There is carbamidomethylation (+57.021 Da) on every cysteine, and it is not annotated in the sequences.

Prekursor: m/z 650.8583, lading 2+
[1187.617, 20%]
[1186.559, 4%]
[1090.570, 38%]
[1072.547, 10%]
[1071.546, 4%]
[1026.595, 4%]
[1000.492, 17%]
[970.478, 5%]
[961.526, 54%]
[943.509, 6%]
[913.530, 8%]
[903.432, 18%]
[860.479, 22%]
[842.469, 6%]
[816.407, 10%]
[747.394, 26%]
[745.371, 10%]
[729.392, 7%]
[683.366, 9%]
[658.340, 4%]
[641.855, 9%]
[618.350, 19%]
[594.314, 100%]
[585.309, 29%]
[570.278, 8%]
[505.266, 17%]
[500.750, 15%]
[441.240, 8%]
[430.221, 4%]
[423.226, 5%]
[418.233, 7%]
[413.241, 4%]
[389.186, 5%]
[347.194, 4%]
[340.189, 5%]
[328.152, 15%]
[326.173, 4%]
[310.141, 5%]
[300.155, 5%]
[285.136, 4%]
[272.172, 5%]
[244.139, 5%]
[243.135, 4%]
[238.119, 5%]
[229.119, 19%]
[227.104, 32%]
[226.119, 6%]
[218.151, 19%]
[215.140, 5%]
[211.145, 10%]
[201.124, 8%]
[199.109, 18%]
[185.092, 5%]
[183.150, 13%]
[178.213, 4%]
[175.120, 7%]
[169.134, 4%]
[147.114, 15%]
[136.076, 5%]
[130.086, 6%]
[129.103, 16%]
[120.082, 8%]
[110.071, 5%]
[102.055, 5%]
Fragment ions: 594.31 y11^2, 961.53 y9, 1090.57 y10, 227.10 internal-PE, 585.31 y11-18^2, 747.39 y7, 860.48 y8, 1187.62 y11, 218.15 y2, 618.35 y6, 199.11 internal-PE-28, 505.27 y5, 129.10 y1-18, 147.11 y1, 328.15 internal-PET, 183.15 a2, 211.15 b2, 641.86 prec-18^2, 683.37 b6, 570.28 internal-PETLE, 441.24 b4, 201.12 y2-17, 418.23 y4, 842.47 y8-18, 943.51 y9-18, 130.09 y1-17, 215.14 internal-TL, 423.23 b4-18, 340.19 b3, 310.14 internal-PET-18, 102.06 imm(E), 347.19 y3, 413.24 a4, 243.14 internal-LE
Plausible peptides:
  IPETLELSAEAK [secure]
Mods: none
Calculated monoisotopic mass: 1299.6922 Da
Precursor mass error: +7.6 ppm
Matched intensity: 72%
Cleavages seen: 11 of 11
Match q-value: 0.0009
Observed mass: 1299.702 Da
Residues whose order the peaks leave open: none

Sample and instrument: Sample conditions: run type: standard; material: synthetic tryptic peptide pool. Fragment spectra were generated by HCD and measured on Orbitrap Fusion ETD. Source: synthetic peptides.